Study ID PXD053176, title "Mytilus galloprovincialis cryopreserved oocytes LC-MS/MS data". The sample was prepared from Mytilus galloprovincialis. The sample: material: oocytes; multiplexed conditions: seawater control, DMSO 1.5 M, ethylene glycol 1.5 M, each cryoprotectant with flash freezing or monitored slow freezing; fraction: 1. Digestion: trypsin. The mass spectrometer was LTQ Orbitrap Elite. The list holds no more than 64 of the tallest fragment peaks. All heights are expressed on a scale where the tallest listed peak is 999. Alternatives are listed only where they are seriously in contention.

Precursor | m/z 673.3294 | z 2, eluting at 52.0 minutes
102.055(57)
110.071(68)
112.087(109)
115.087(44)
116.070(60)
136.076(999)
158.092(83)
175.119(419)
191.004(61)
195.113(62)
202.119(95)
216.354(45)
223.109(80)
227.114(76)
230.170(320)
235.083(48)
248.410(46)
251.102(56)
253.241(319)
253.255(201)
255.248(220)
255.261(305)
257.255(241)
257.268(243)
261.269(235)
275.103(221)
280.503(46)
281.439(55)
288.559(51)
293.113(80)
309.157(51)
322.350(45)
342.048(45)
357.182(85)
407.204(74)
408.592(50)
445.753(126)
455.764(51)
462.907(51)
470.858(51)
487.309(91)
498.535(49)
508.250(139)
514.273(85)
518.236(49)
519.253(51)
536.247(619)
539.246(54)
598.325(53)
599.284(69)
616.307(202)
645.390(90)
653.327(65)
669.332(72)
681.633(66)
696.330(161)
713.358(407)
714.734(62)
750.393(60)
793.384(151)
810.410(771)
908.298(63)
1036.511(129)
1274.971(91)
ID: [+42.0106]-SYSRPPPNTER (0.99)
Modified residues: acetylation on the N-terminus
Chemical formula: C57H88N18O20
Monoisotopic mass: 1344.6422 Da
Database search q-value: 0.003
Source protein: Splicing factor, arginine/serine-rich 2 (MGAL_10B028012, A0A8B6BML0)
Precursor neutral mass: 1344.644 Da
Assignments: {"102.055": "a1", "112.087": "immonium R-NH3", "136.076": "immonium Y", "158.092": "y1-NH3", "175.119": "y1", "195.113": "internal-PP", "223.109": "internal-YS-CO", "251.102": "internal-YS", "275.103": "b2-H2O", "293.113": "b2", "309.157": "internal-PPN", "357.182": "y6²⁺", "407.204": "internal-YSR", "508.250": "a4", "518.236": "b4-H2O", "519.253": "y4", "536.247": "b4", "539.246": "internal-PPNTE", "599.284": "y5-NH3", "616.307": "y5", "696.330": "y6-NH3", "713.358": "y6", "793.384": "y7-NH3", "810.410": "y7", "1036.511": "y9-NH3"}